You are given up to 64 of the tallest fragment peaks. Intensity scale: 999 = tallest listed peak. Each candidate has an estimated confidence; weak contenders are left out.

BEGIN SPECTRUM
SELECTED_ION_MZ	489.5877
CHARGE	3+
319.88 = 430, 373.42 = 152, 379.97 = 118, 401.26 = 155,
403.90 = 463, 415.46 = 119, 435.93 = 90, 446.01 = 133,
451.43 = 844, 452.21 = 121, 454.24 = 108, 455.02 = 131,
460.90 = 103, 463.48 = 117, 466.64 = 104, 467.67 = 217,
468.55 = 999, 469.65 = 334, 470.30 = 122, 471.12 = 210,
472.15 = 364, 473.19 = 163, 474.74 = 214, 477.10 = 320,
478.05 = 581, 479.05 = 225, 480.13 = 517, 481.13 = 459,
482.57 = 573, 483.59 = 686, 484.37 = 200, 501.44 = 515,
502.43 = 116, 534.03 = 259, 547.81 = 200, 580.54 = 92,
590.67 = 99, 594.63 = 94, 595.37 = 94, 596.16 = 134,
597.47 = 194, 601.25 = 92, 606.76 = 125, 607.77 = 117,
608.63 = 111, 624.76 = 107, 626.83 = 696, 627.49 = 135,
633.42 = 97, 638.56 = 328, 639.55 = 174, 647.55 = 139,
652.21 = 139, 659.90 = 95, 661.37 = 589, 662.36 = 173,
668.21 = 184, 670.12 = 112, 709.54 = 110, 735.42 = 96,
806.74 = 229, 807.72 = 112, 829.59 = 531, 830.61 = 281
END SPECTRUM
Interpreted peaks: 373.42 = y3 +VVR, 501.44 = y4 +Q, 638.56 = y5 +H, 319.88 = y5++, 709.54 = y6 +A, 806.74 = y7 +P, 403.90 = y7++, 534.03 = y9++ +PY, 451.43 = y11+++ +RE, 401.26 = b3 +DRE, 661.37 = b5 +PY, 379.97 = b6++ +P, 829.59 = b7 +A, 415.46 = b7++, 547.81 = b9++ +HQ, 597.47 = b10++ +V, 502.43 = y4 M+1, 639.55 = y5 M+1, 662.36 = b5 M+1, 807.72 = y7 M+1, 830.61 = b7 M+1
Best candidate: DREPYPAHQVVR
Estimated confidence: confident, 99%
Modifications: none
Molecular formula: C64H99N21O19
Calculated mass: 1465.7426 Da
Error: -0.9 ppm
Share of listed intensity explained: 38%
Cleavages seen: 8 of 11
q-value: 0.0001

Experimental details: Material from Selaginella moellendorffii was analysed. Sample details: run type: fraction series; material: green tissue; extract: native protein extract, size exclusion chromatography; fraction: SEC fraction 26. Protein digestion was performed with trypsin. Instrument of acquisition: Orbitrap Fusion Lumos. Fragments were measured at unit resolution, so match them within 0.5 m/z.